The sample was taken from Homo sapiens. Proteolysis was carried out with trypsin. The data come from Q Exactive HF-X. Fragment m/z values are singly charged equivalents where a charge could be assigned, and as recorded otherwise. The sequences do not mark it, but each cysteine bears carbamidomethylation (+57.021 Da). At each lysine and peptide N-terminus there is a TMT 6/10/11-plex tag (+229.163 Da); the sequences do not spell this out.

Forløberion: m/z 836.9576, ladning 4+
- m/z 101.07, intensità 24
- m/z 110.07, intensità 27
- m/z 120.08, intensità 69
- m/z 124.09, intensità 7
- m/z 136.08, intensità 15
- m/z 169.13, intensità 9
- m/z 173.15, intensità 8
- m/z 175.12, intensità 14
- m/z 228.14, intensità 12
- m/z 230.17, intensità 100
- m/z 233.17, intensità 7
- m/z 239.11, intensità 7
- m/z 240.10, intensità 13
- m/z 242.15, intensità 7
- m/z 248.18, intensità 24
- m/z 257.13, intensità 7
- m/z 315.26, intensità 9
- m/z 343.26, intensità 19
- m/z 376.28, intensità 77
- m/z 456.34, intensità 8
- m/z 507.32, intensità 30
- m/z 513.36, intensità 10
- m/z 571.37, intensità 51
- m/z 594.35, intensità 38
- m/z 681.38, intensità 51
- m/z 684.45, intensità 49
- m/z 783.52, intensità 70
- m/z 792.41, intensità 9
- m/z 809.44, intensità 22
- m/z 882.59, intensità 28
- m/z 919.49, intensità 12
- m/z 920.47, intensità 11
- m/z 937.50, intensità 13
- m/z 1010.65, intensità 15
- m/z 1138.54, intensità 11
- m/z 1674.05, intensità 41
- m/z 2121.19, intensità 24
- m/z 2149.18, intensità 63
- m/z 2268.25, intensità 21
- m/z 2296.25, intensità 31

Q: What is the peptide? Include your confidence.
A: LLDLVVQPVPRPSQCSEFIQQSSMK (high, 99%)

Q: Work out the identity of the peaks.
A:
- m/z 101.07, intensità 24 Q immonium
- m/z 110.07, intensità 27 ?
- m/z 120.08, intensità 69 F immonium
- m/z 124.09, intensità 7 ?
- m/z 136.08, intensità 15 ?
- m/z 169.13, intensità 9 ?
- m/z 173.15, intensità 8 ?
- m/z 175.12, intensità 14 ?
- m/z 228.14, intensità 12 VQ internal
- m/z 230.17, intensità 100 tag ion
- m/z 233.17, intensità 7 ?
- m/z 239.11, intensità 7 ?
- m/z 240.10, intensità 13 ?
- m/z 242.15, intensità 7 IQ internal
- m/z 248.18, intensità 24 ?
- m/z 257.13, intensità 7 QQ internal
- m/z 315.26, intensità 9 a1
- m/z 343.26, intensità 19 b1
- m/z 376.28, intensità 77 y1
- m/z 456.34, intensità 8 b2
- m/z 507.32, intensità 30 y2
- m/z 513.36, intensità 10 ?
- m/z 571.37, intensità 51 b3
- m/z 594.35, intensità 38 y3
- m/z 681.38, intensità 51 y4
- m/z 684.45, intensità 49 b4
- m/z 783.52, intensità 70 b5
- m/z 792.41, intensità 9 y5-NH3
- m/z 809.44, intensità 22 y5
- m/z 882.59, intensità 28 b6
- m/z 919.49, intensità 12 y6-H2O
- m/z 920.47, intensità 11 y6-NH3
- m/z 937.50, intensità 13 y6
- m/z 1010.65, intensità 15 b7
- m/z 1138.54, intensità 11 ?
- m/z 1674.05, intensità 41 ?
- m/z 2121.19, intensità 24 ?
- m/z 2149.18, intensità 63 ?
- m/z 2268.25, intensità 21 ?
- m/z 2296.25, intensità 31 ?

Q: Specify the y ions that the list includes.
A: y1, y2, y3, y4, y5 and y6.

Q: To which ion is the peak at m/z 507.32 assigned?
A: The annotation at m/z 507.32 is y2, which stands for the last 2 residues (MK), charge 1+.